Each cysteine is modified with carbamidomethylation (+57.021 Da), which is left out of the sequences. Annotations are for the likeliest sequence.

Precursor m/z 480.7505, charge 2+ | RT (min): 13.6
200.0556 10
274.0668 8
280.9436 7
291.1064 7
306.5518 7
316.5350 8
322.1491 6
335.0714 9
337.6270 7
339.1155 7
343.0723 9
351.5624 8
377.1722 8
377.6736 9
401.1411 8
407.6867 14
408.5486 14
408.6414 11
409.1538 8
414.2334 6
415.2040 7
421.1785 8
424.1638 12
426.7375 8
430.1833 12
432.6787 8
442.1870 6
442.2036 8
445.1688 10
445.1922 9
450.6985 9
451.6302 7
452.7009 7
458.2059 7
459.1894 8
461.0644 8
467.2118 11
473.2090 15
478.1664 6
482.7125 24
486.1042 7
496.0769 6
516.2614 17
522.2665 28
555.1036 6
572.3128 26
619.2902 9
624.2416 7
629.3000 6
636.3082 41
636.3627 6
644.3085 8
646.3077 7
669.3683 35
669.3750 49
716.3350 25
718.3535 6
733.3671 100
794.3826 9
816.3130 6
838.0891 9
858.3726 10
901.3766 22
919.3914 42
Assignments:
ion	m/z
y2 +M(ox)R	322.1491
y4 +TV	522.2665
y5 +N	636.3082
y6 +P	733.3671
y5-CH4SO	572.3128
y5-NH3	619.2902
y6-CH4SO	669.3683
y6-NH3	716.3350
y7-H2O²⁺	415.2040
Potential peptides:
1) LNPNTVM(ox)R, probability 99%
Elemental formula: C39H69N13O13S; Error: +0.6 ppm; Cleavages seen: 4 of 7; Source protein: 2,3,4,5-tetrahydropyridine-2,6-dicarboxylate N-succinyltransferase (dapD, Q9ABE7); Protein positions: 68-75; Taxon: Caulobacter vibrioides; Measured neutral mass: 959.486 Da

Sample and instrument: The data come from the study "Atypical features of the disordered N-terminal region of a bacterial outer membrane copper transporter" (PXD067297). Derived from Caulobacter vibrioides NA1000. Experimental condition: strain: NA1000; medium: PYE. Enzyme used for proteolysis: trypsin. Measurements were performed with timsTOF Pro as the instrument.